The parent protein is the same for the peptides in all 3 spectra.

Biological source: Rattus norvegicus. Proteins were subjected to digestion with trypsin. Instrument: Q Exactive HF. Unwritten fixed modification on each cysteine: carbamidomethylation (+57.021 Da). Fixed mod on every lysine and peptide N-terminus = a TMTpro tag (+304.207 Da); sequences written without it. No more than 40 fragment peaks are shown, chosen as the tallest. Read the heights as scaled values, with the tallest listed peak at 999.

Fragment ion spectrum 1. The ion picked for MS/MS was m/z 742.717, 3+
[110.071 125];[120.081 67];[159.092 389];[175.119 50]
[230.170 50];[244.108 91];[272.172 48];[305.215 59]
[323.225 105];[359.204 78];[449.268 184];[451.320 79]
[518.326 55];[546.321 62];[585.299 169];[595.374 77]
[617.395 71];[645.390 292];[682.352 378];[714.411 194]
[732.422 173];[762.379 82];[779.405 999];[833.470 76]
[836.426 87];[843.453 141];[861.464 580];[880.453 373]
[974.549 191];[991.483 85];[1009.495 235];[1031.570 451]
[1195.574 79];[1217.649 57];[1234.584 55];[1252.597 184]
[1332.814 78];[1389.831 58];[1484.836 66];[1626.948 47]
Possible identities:
#1 GSPVSEIGWETPPPESPR	near certain
Fragment assignments: 175.119 is y1, 272.172 is y2, 359.204 is y3, 585.299 is y5, 682.352 is y6, 779.405 is y7, 880.453 is y8, 1009.495 is y9, 1195.574 is y10, 1252.597 is y11, 449.268 is b2, 546.321 is b3, 645.390 is b4, 732.422 is b5, 861.464 is b6, 974.549 is b7, 1031.570 is b8, 1217.649 is b9, 762.379 is y7-NH3, 991.483 is y9-H2O, 1234.584 is y11-H2O, 714.411 is b5-H2O, 843.453 is b6-H2O, 518.326 is a3, 617.395 is a4, 833.470 is a6, 244.108 is int(GW), 159.092 is imm(W), 305.215 is whole tag

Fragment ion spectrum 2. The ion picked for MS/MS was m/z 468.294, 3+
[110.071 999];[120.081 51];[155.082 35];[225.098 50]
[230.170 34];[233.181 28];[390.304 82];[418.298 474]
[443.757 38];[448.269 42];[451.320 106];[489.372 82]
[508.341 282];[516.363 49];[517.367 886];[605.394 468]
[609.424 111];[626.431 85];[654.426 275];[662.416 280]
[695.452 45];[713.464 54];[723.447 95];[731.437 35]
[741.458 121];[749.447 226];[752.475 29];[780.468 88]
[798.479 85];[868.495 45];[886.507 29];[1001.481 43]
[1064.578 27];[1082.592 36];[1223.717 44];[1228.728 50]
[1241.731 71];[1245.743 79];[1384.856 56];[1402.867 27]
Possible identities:
#1 LVHSGPGK	near certain
Fragment assignments: 451.320 is y1, 508.341 is y2, 605.394 is y3, 662.416 is y4, 749.447 is y5, 886.507 is y6, 443.757 is y6 2+, 418.298 is b1, 517.367 is b2, 654.426 is b3, 741.458 is b4, 798.479 is b5, 448.269 is b6 2+, 731.437 is y5-H2O, 868.495 is y6-H2O, 723.447 is b4-H2O, 780.468 is b5-H2O, 390.304 is a1, 489.372 is a2, 626.431 is a3, 713.464 is a4, 1402.867 is parent, 155.082 is int(GP), 225.098 is int(HS), 110.071 is imm(H)

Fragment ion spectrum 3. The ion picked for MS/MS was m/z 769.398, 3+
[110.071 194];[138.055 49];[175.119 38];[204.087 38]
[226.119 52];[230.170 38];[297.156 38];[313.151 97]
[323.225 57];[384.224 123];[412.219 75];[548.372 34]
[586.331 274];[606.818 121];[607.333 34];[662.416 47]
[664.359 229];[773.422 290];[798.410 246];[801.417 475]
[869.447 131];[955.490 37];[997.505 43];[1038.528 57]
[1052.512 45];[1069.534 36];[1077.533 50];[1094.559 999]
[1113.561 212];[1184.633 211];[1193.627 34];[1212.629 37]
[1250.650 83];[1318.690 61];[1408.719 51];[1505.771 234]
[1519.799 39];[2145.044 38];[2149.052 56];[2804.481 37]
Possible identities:
#1 GSGTGHPGTGVPQAPDSPAGVR	near certain
Fragment assignments: 175.119 is y1, 586.331 is y6, 798.410 is y8, 869.447 is y9, 997.505 is y10, 1094.559 is y11, 1193.627 is y12, 1250.650 is y13, 1408.719 is y15, 1505.771 is y16, 607.333 is b4, 664.359 is b5, 801.417 is b6, 955.490 is b8, 1113.561 is b10, 1212.629 is b11, 606.818 is b11 2+, 1077.533 is y11-NH3, 1038.528 is b9-H2O, 773.422 is a6, 1184.633 is a11, 226.119 is int(PQ), 297.156 is int(PQA), 313.151 is int(PGTG), 412.219 is int(PGTGV), 110.071 is imm(H)

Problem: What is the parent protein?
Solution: Beta-1-syntrophin (Sntb1, A6HRH8).

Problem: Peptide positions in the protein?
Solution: GSGTGHPGTGVPQAPDSPAGVR (72-93), GSPVSEIGWETPPPESPR (205-222), LVHSGPGK (381-388).

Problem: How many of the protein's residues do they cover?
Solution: The peptides include 48 of the 539 residues of the protein (9%).